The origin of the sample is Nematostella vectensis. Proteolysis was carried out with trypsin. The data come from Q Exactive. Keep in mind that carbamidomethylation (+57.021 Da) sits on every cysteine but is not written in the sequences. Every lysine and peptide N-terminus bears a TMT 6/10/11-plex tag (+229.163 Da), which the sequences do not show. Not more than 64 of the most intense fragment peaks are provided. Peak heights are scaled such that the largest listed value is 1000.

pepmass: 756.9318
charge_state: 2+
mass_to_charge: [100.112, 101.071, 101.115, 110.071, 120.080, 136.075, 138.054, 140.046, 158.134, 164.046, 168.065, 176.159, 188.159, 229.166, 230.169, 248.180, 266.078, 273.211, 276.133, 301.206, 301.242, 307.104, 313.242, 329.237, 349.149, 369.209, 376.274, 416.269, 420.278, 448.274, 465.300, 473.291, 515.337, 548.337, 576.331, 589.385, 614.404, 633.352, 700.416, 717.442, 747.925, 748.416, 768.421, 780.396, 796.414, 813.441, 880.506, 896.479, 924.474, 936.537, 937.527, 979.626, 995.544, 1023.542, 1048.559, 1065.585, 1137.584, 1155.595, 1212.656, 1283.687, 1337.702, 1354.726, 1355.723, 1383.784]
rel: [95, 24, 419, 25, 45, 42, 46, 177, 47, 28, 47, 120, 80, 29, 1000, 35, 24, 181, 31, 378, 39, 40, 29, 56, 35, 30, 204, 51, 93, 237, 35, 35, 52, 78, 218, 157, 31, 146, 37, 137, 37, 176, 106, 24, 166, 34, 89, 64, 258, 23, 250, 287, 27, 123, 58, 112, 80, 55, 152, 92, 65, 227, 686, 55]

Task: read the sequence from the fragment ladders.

The precursor ion (m/z 756.9318, charge 2+) has a neutral mass of 1511.849 Da.

y ladder, starting at 19.018 for water plus a proton, read from the C-terminus:
y1 376.274: +357.256 = K(+229.16)
y3 589.385: +213.111 = a gap that fits G + R, or N + V (order open)
y4 717.442: +128.057 = Q
y5 880.506: +163.064 = Y
y6 937.527: +57.021 = G
y7 1065.585: +128.058 = Q
y8 1212.656: +147.071 = F
The last y ion falls 300.20 short of MH+, which corresponds to A with the terminal +229.16

The b ions, taken from the N-terminus, build up from a proton (1.007):
b1 301.206: +300.199 = A with the terminal +229.16
b2 448.274: +147.068 = F
b3 576.331: +128.057 = Q
b4 633.352: +57.021 = G
b5 796.414: +163.062 = Y
b6 924.474: +128.060 = Q
b7 1023.542: +99.068 = V
b8 1137.584: +114.042 = N
End of the b ladder to MH+ - H2O: 357.26 = K(+229.16)

The assignment is AFQGYQVNK, and calculation gives its mass as 1511.850 Da.

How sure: secure, 99%
Peak assignments: 101.07 immonium Q | 120.08 immonium F | 136.08 immonium Y | 230.17 cleaved tag | 273.21 a1 | 276.13 FQ internal | 301.21 b1 | 349.15 QGY internal | 376.27 y1 | 420.28 a2 | 448.27 b2 | 473.29 y2-NH3 | 548.34 a3 | 576.33 b3 | 589.39 y3 | 633.35 b4 | 700.42 y4-NH3 | 717.44 y4 | 747.93 precursor-H2O²⁺ | 748.42 precursor-NH3²⁺ | 768.42 a5 | 796.41 b5 | 880.51 y5 | 896.48 a6 | 924.47 b6 | 937.53 y6 | 995.54 a7 | 1023.54 b7 | 1048.56 y7-NH3 | 1065.59 y7 | 1137.58 b8 | 1212.66 y8